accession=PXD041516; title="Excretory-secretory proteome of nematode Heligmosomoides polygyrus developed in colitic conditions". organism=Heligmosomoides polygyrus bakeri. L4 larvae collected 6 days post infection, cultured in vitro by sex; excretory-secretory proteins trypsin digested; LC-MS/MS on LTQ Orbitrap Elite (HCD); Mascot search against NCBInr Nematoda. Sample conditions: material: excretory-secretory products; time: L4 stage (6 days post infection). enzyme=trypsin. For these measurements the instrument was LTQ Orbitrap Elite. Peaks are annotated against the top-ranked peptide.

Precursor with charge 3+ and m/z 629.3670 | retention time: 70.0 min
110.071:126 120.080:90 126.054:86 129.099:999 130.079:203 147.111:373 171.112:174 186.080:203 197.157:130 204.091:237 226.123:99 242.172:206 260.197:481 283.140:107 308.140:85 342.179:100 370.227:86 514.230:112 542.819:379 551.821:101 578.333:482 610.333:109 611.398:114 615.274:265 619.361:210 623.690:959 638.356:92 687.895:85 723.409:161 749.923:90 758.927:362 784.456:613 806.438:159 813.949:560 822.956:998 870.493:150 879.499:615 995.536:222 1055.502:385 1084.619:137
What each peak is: 147.111 = y1 +K; 260.197 = y2 +L; 806.438 = y7; 638.356 = y12²⁺; 687.895 = y13²⁺ +V; 723.409 = y14²⁺ +A; 758.927 = y15²⁺ +A; 822.956 = y16²⁺ +Q; 879.499 = y17²⁺ +I; 813.949 = b16²⁺; 870.493 = b17²⁺ +L; 749.923 = y15-H2O²⁺; 623.690 = precursor-NH3³⁺; 171.112 = int AV; 342.179 = int VAGN
Likeliest peptide: KIQAAVVAGNKPNLAELK with a sodium ion in place of a proton (+21.982 Da) (unlocalised) - probable, 90%
Source protein: Fatty-acid and retinol-binding protein 1 (HPBE_LOCUS23575, A0A183GLK6)